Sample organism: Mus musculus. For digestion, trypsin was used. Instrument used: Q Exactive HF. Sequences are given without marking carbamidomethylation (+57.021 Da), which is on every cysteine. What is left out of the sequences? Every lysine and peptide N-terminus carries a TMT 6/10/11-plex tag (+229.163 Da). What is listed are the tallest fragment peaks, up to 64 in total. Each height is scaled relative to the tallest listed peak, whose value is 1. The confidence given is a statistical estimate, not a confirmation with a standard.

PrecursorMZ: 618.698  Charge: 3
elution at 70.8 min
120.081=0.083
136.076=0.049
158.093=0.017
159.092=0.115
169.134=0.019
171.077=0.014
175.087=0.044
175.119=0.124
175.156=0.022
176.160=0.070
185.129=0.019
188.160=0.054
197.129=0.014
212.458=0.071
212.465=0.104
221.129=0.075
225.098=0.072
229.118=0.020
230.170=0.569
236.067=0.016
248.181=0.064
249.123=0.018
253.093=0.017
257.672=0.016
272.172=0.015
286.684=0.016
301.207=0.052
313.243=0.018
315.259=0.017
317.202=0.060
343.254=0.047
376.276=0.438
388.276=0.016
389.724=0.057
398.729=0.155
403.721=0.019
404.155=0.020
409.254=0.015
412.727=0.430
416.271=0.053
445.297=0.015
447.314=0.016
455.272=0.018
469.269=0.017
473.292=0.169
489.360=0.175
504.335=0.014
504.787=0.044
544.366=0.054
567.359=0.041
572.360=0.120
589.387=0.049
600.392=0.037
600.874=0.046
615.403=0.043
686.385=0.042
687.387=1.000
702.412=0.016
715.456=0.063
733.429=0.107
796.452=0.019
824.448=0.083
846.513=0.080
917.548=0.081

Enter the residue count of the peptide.
The peptide is 13 residues long.

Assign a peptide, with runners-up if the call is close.
SVGVDHLALDEIK
Conf.: 0.99

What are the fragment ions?
- 185.129: LA internal
- 225.098: DH-28 internal
- 229.118: LD internal
- 230.170: whole tag
- 253.093: DH internal
- 317.202: b(1)
- 376.276: y(1)
- 388.276: a(2)
- 403.721: b(6)-18^2+
- 412.727: b(6)^2+
- 416.271: b(2)
- 445.297: a(3)
- 469.269: b(7)^2+
- 473.292: b(3)
- 489.360: y(2)
- 504.787: b(8)^2+
- 544.366: a(4)
- 572.360: b(4)
- 600.392: y(3)-18
- 687.387: b(5)
- 733.429: y(4)
- 796.452: a(6)
- 824.448: b(6)
- 846.513: y(5)
- 917.548: y(6)

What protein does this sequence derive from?
Glyoxylate reductase/hydroxypyruvate reductase (Grhpr, Q91Z53), residues 82 to 94.

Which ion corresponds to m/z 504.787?
The ion observed at m/z 504.787 is b(8)^2+. It represents the first 8 residues (SVGVDHLA), charge 2+.

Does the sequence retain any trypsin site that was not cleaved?
Zero missed sites.